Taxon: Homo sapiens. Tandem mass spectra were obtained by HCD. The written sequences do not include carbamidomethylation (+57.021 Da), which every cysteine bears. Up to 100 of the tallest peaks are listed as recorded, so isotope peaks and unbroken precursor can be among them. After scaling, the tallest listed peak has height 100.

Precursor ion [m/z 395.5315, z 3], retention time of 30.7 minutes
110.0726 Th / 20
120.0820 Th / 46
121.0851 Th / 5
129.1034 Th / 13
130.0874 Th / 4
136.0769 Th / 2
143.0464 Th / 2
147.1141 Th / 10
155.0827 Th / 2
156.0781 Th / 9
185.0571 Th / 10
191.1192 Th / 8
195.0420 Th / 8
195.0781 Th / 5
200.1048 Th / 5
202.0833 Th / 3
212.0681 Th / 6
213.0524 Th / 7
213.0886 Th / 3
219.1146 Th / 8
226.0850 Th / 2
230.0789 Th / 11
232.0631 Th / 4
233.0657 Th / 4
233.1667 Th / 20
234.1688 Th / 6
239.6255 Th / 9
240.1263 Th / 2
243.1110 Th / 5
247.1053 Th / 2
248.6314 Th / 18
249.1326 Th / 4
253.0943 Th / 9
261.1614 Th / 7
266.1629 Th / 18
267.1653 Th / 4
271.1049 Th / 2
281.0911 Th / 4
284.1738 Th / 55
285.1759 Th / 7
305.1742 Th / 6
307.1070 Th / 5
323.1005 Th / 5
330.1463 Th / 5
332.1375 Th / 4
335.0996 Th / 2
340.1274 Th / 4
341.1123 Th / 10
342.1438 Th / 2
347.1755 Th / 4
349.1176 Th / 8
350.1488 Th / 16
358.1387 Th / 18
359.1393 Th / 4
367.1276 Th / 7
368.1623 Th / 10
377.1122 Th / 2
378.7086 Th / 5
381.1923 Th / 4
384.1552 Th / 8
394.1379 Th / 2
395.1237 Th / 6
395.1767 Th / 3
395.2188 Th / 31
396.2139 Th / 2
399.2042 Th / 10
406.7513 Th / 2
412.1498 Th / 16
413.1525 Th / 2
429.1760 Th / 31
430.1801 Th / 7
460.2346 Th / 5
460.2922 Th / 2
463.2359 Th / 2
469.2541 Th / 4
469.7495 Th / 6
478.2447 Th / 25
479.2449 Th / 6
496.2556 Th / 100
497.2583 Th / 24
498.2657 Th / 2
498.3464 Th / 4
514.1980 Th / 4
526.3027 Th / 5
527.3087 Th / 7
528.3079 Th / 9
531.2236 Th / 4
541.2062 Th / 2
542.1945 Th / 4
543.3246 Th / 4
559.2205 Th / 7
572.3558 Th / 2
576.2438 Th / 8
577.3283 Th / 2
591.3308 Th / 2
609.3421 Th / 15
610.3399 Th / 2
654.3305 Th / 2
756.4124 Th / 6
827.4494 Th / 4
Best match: DNQAFLPDHK
Match probability: 0.99
Explained intensity: 75%
Bonds covered: 8 of 9
Organism: Homo sapiens
Measured neutral mass: 1183.573 Da
Assigned peaks:
- 110.07: imm H
- 120.08: imm F
- 121.09: imm F 13C
- 129.10: y1-H2O
- 130.09: y1-NH3
- 147.11: y1
- 191.12: AF-CO internal
- 200.10: y3++
- 202.08: a2
- 212.07: b2-H2O
- 213.05: b2-NH3
- 213.09: PD internal
- 219.11: AF internal
- 230.08: b2
- 233.17: FL-CO internal
- 234.17: FL-CO internal 13C
- 239.63: y4-H2O++
- 240.13: y4-H2O++ 13C
- 243.11: NQ internal
- 248.63: y4++
- 249.13: y4++ 13C
- 253.09: DH internal
- 261.16: FL internal
- 266.16: y2-H2O
- 267.17: y2-H2O 13C
- 284.17: y2
- 285.18: y2 13C
- 305.17: y5++
- 330.15: a3
- 340.13: b3-H2O
- 341.11: b3-NH3
- 347.18: QAF internal
- 350.15: PDH internal
- 358.14: b3
- 359.14: b3 13C
- 378.71: y6++
- 381.19: y3-H2O
- 399.20: y3
- 412.15: b4-NH3
- 413.15: b4-NH3 13C
- 429.18: b4
- 430.18: b4 13C
- 463.24: LPDH internal
- 469.25: y8-H2O++
- 478.24: y4-H2O
- 479.24: y4-H2O 13C
- 496.26: y4
- 497.26: y4 13C
- 498.27: y4 13C2
- 559.22: b5-NH3
- 576.24: b5
- 591.33: y5-H2O
- 609.34: y5
- 610.34: y5 13C
- 756.41: y6
- 827.45: y7